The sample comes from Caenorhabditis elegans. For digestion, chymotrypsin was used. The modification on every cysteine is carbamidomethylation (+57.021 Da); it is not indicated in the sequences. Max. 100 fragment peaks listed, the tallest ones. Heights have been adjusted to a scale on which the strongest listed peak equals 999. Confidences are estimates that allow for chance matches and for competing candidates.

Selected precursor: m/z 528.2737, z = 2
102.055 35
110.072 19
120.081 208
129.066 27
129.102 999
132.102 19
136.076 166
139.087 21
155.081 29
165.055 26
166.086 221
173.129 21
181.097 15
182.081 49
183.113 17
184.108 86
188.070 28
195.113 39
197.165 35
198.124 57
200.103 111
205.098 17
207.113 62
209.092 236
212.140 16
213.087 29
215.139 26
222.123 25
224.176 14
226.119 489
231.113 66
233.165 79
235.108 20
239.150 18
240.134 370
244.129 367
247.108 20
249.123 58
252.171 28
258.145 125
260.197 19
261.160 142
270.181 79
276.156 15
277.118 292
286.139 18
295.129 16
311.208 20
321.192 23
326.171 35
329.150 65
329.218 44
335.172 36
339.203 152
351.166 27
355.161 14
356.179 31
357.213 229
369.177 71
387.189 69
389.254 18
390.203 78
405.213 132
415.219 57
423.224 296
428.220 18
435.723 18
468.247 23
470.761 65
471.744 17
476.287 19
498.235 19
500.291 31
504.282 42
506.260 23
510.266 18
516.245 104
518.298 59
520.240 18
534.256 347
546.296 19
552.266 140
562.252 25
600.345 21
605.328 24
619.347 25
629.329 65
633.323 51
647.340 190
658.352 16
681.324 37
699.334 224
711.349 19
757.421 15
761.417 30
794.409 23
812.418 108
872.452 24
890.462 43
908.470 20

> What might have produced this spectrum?
DKIFEKEF [near certain]

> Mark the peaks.
102.055 is E immonium, 120.081 is F immonium, 166.086 is y1, 226.119 is b2-H2O, 233.165 is internal IF-CO, 240.134 is internal EK-H2O, 244.129 is b2, 258.145 is internal EK, 261.160 is internal IF, 277.118 is y2-H2O, 295.129 is y2, 329.218 is a3, 339.203 is b3-H2O, 357.213 is b3, 369.177 is internal EKE-H2O, 387.189 is internal EKE, 389.254 is internal KIF, 390.203 is internal IFE, 405.213 is y3-H2O, 423.224 is y3, 470.761 is y7^2+, 476.287 is a4, 504.282 is b4, 518.298 is internal KIFE, 534.256 is y4-H2O, 552.266 is y4, 605.328 is a5, 633.323 is b5, 681.324 is y5-H2O, 699.334 is y5, 761.417 is b6, 794.409 is y6-H2O, 812.418 is y6, 872.452 is b7-H2O, 890.462 is b7

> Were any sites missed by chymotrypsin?
1, after F4.

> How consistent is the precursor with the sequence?
Referenced to the computed m/z of 528.2740, the error is -0.6 ppm.

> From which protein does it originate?
Vitellogenin-3 (vit-3, Q9N4J2), residues 1040 to 1047; it is shared, with other genes numbering 2.

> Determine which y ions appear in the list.
y1, y2, y3, y4, y5, y6 and y7.